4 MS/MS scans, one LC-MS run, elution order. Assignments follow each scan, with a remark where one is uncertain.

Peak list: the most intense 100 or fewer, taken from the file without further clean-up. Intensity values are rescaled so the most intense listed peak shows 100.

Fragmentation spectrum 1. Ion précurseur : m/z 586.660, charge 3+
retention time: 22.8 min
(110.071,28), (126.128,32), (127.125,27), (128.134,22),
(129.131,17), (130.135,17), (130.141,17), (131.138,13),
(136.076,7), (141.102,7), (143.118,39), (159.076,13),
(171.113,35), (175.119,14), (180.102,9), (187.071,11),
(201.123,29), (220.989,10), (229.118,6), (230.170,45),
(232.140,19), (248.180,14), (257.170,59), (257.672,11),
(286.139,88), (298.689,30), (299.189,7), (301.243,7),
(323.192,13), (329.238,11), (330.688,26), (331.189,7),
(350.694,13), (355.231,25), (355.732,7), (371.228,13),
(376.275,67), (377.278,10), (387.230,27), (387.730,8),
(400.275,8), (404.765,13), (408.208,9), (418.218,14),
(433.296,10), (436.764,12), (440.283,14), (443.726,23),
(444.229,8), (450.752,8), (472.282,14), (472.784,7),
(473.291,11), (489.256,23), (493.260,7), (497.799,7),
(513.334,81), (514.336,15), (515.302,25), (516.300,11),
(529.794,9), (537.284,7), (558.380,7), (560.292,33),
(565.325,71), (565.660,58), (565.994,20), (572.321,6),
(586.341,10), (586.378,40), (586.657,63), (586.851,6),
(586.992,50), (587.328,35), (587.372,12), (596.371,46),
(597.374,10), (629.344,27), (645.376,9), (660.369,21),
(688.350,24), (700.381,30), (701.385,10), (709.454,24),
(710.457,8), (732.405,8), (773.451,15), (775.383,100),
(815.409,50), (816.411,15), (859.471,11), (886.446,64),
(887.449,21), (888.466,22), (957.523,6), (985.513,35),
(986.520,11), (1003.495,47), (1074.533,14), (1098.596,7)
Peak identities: 376.275 y1; 513.334 y2; 257.170 y2^2; 660.369 y3; 330.688 y3^2; 773.451 y4; 387.230 y4^2; 436.764 y5^2; 472.282 y6^2; 529.794 y7^2; 329.238 b1; 400.275 b2; 515.302 b3; 572.321 b4; 629.344 b5; 700.381 b6; 815.409 b7; 886.446 b8; 985.513 b9; 1098.596 b10; 596.371 y3-64; 298.689 y3-64^2; 709.454 y4-64; 355.231 y4-64^2; 404.765 y5-64^2; 440.283 y6-64^2; 497.799 y7-64^2; 301.243 a1; 957.523 a9; 565.325 precursor-64^3; 586.657 precursor^3; 143.118 internal-AV-28; 159.076 internal-AD-28; 171.113 internal-AV; 187.071 internal-AD; 286.139 internal-N(+0.98)AV; 110.071 H immonium; 230.170 cleaved tag; 126.128 reporter ion; 127.125 reporter ion; 128.134 reporter ion; 129.131 reporter ion; 130.135 reporter ion; 130.141 reporter ion; 131.138 reporter ion; 257.672 y2^2+i; 299.189 y3-64^2+i; 331.189 y3^2+i; 355.732 y4-64^2+i; 377.278 y1+i; 387.730 y4^2+i; 472.784 y6^2+i; 514.336 y2+i; 516.300 b3+i; 565.660 precursor-64^3+i; 565.994 precursor-64^3+2i; 586.992 precursor^3+i; 587.328 precursor^3+2i; 597.374 y3-64+i; 701.385 b6+i; 710.457 y4-64+i; 816.411 b7+i; 887.449 b8+i; 986.520 b9+i
Best candidate: (+229.16)-VADGGAN(+0.98)AVLM(+15.99)HK(+229.16)
Probability: 99%

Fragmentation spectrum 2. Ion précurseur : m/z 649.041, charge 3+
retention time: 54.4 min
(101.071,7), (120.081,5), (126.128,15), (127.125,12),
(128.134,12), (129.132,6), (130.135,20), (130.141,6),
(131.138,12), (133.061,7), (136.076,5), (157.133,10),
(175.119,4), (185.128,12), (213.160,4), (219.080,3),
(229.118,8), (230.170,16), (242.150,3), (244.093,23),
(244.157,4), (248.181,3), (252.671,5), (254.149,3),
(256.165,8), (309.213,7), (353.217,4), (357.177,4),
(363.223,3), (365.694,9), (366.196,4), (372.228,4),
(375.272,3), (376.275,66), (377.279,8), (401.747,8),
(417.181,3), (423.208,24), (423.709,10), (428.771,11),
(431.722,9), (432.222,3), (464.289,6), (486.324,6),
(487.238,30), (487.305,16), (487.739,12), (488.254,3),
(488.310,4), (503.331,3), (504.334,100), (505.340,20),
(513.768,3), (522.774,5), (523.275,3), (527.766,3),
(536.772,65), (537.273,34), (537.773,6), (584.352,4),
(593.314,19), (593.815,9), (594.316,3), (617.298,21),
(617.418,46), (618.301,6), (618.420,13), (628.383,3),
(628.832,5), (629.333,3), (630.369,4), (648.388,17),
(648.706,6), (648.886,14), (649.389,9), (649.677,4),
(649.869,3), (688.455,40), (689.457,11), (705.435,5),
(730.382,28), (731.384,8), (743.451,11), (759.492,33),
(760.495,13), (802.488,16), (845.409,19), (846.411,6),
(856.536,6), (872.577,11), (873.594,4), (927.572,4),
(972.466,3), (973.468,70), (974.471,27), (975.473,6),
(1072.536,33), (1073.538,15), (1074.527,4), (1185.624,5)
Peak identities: 376.275 y1; 504.334 y2; 252.671 y2^2; 617.418 y3; 309.213 y3^2; 688.455 y4; 759.492 y5; 872.577 y6; 486.324 y7^2; 488.254 b2; 617.298 b3; 730.382 b4; 845.409 b5; 973.468 b6; 1072.536 b7; 1185.624 b8; 487.305 y2-17; 244.157 y2-17^2; 648.706 precursor^3; 157.133 internal-LA-28; 185.128 internal-LA; 213.160 internal-VL; 229.118 internal-LD; 242.150 internal-IQ; 244.093 internal-DQ; 256.165 internal-LAA; 357.177 internal-LDQ; 101.071 Q immonium; 230.170 cleaved tag; 126.128 reporter ion; 127.125 reporter ion; 128.134 reporter ion; 129.132 reporter ion; 130.135 reporter ion; 130.141 reporter ion; 131.138 reporter ion; 377.279 y1+i; 488.310 y2-17+i; 505.340 y2+i; 618.301 b3+i; 618.420 y3+i; 689.457 y4+i; 731.384 b4+i; 760.495 y5+i; 846.411 b5+i; 974.471 b6+i; 975.473 b6+2i; 1073.538 b7+i
Best candidate: (+229.16)-EEELDQVLAAIQK(+229.16) with an M+1 precursor
Probability: 99%

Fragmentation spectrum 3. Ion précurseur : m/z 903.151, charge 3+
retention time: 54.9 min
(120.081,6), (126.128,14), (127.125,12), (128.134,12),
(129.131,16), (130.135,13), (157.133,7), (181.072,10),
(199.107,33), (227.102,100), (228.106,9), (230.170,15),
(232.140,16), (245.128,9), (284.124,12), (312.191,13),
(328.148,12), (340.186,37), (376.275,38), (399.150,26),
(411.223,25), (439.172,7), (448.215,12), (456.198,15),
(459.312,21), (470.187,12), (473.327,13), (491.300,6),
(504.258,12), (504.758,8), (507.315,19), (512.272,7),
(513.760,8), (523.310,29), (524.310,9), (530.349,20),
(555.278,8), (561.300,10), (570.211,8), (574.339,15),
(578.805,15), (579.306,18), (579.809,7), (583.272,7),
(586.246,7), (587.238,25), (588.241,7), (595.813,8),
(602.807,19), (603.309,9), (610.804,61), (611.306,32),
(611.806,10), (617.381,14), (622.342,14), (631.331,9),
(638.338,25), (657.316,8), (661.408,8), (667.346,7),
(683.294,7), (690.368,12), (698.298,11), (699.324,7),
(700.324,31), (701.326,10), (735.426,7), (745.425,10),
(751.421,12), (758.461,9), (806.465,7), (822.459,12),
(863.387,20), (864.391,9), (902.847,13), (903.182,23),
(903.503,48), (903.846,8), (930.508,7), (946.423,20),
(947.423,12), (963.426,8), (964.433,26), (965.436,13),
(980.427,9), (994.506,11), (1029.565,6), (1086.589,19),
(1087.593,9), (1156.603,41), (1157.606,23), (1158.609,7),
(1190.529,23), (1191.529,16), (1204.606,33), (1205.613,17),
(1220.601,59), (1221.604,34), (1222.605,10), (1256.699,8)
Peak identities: 232.140 y2; 448.215 y4; 561.300 y5; 745.425 y7; 1029.565 y10; 1086.589 y11; 1256.699 y13; 690.368 b4; 230.170 cleaved tag; 126.128 reporter ion; 127.125 reporter ion; 128.134 reporter ion; 129.131 reporter ion; 130.135 reporter ion; 1087.593 y11+i
Best candidate: (+229.16)-EMLSPTSSIAGM(+15.99)GLGGQVALITDGR with an M+1 precursor
Probability: 80%

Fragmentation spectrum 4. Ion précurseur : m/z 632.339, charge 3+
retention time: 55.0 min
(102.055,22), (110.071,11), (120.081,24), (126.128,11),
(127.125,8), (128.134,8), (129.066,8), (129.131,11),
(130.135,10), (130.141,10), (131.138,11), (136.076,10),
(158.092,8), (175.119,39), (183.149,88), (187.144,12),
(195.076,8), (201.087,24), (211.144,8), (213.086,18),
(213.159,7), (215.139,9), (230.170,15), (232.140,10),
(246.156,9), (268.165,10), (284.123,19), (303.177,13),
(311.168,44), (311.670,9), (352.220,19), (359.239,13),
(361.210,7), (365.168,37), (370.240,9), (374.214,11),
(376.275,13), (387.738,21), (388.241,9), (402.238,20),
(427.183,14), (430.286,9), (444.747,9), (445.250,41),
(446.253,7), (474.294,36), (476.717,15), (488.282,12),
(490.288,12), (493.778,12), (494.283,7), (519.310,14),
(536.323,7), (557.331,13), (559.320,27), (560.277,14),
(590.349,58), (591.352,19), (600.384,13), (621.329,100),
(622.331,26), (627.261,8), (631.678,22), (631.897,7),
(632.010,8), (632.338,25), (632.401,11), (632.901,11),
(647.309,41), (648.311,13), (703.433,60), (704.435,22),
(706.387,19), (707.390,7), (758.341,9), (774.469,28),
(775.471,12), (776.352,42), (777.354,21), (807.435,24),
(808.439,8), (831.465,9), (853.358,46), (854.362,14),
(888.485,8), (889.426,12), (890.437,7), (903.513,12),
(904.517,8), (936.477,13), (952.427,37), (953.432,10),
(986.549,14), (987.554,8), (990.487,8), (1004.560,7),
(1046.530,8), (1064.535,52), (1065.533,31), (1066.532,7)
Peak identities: 175.119 y1; 359.239 y3; 488.282 y4; 559.320 y5; 706.387 y6; 807.435 y7; 936.477 y8; 1064.535 y10; 361.210 b1; 474.294 b2; 621.329 b3; 831.465 b5; 888.485 b6; 158.092 y1-17; 990.487 y9-17; 1046.530 y10-18; 557.331 b3-64; 632.338 precursor^3; 268.165 internal-PIG; 102.055 E immonium; 120.081 F immonium; 230.170 cleaved tag; 126.128 reporter ion; 127.125 reporter ion; 128.134 reporter ion; 129.131 reporter ion; 130.135 reporter ion; 130.141 reporter ion; 131.138 reporter ion; 622.331 b3+i; 707.390 y6+i; 808.439 y7+i; 1065.533 y10+i; 1066.532 y10+2i
Best candidate: (+229.16)-MLM(+15.99)PIGAETFAEALR
Probability: 98%

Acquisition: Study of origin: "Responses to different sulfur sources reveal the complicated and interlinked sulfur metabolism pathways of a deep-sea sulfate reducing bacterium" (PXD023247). In terms of species, the sample is from Oceanidesulfovibrio marinus. Sample conditions: run type: fraction series; strain: CS1; material: cells. enzyme=trypsin. Run on Q Exactive Plus, fragmented with HCD.